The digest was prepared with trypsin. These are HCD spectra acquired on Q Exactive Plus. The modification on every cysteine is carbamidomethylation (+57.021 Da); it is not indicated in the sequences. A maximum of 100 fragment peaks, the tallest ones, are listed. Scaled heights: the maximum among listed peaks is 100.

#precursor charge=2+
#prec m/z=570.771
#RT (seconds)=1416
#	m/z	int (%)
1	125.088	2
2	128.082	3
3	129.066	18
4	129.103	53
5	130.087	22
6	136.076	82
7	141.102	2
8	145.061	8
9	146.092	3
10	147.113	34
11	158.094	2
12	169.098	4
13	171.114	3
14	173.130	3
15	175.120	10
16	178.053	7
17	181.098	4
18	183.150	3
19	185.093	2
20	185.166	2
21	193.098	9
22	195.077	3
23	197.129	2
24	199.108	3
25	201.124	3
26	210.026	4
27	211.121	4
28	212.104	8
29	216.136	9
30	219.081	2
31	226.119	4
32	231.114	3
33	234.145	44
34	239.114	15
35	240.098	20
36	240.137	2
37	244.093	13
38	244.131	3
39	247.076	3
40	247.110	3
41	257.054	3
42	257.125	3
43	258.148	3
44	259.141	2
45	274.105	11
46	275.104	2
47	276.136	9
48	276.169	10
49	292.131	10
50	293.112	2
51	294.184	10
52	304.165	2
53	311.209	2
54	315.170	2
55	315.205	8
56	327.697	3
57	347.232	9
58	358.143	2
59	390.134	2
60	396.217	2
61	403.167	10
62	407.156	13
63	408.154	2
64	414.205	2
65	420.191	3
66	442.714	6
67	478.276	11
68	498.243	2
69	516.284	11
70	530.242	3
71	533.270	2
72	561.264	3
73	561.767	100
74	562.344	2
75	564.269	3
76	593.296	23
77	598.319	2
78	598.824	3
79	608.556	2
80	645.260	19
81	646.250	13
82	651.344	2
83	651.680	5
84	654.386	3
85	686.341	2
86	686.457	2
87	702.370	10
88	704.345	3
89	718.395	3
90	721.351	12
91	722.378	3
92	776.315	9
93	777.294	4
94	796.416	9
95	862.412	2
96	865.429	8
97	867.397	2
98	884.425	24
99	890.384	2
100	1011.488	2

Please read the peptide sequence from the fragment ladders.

The precursor ion (m/z 570.771, charge 2+) has a neutral mass of 1139.527 Da.

y series, read from the C-terminus, starting from water plus a proton (19.018):
y1 147.113: +128.095 = K
y2 234.145: +87.032 = S
y3 347.232: +113.087 = L/I
y4 478.276: +131.044 = M
y5 593.296: +115.020 = D
y6 721.351: +128.055 = Q
y7 884.425: +163.074 = Y
From the end of the y ladder to the whole peptide (MH+): 256.11 = perhaps Q + Q

b series, N-terminal residue first, counted from a proton (1.007):
b2 257.125: +256.118 = perhaps Q + Q
b3 420.191: +163.066 = Y

Sequence with mass gaps: <256.118>YQDMLSK. L stands for leucine or isoleucine, which have the same mass.

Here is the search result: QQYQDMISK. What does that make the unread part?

256.118 = QQ (calculated 256.117)
Whole peptide: calculated 1139.528 Da, measured 1139.527.

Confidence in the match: almost certain, 99%
Assignments: y1-H2O = 129.103 | y1-NH3 = 130.087 | imm Y = 136.076 | y1 = 147.113 | int. IS-CO = 173.130 | int. IS = 201.124 | y2-H2O = 216.136 | int. DM-CO = 219.081 | y2 = 234.145 | b2-H2O = 239.114 | b2-NH3 = 240.098 | int. QD = 244.093 | int. DM = 247.076 | b2 = 257.125 | int. QY = 292.131 | y3 = 347.232 | b3-NH3 = 403.167 | int. YQD = 407.156 | b3 = 420.191 | y7^2 = 442.714 | y4 = 478.276 | b4-H2O = 530.242 | precursor-H2O^2 = 561.767 | y5 = 593.296 | b5-H2O = 645.260 | b5-NH3 = 646.250 | y6 = 721.351 | b6-H2O = 776.315 | b6-NH3 = 777.294 | y7-NH3 = 867.397 | y7 = 884.425 | b7-NH3 = 890.384